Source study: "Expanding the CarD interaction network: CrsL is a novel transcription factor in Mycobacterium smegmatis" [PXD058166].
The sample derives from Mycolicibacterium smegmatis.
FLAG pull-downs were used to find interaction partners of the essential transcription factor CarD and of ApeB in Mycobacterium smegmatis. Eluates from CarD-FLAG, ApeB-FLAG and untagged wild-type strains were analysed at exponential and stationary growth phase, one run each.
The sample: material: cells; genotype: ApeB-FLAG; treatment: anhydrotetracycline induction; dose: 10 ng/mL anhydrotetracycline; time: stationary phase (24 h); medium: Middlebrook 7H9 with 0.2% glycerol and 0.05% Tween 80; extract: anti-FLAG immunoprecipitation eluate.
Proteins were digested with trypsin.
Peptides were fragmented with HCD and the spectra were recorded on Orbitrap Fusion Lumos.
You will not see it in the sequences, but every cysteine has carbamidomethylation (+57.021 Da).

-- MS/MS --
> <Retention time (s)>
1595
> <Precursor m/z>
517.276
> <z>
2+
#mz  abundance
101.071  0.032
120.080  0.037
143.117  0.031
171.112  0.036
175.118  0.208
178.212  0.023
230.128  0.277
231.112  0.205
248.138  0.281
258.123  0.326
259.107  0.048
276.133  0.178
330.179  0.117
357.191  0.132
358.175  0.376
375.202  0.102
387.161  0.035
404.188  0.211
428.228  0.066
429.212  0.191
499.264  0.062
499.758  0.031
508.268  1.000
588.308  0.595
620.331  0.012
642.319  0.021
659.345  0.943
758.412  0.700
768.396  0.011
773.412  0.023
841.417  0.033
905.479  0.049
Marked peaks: 175.118 y(1) +R, 404.188 y(3) +ND, 588.308 y(5) +AI, 659.345 y(6) +A, 330.179 y(6)^2, 758.412 y(7) +V, 905.479 y(8) +F, 276.133 b(2) +QF, 375.202 b(3) +V, 387.161 y(3)-17, 642.319 y(6)-17, 258.123 b(2)-18, 259.107 b(2)-17, 357.191 b(3)-18, 358.175 b(3)-17, 428.228 b(4)-18, 429.212 b(4)-17, 499.264 b(5)-18, 841.417 b(8)-18, 101.071 a(1), 248.138 a(2), 508.268 p-18^2, 143.117 internal-VA-28, 171.112 internal-VA, 120.080 F immonium
Proposed peptide: QFVAAINDR 99%
Modified residues: none
Chemical formula: C45H72N14O14
Theoretical neutral mass: 1032.5352 Da
Explained intensity: 91%
Cleavages seen: 6 of 8
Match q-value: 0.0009
Species: Mycolicibacterium smegmatis
Order not fixed by the main ion series: A5-I6, N7-D8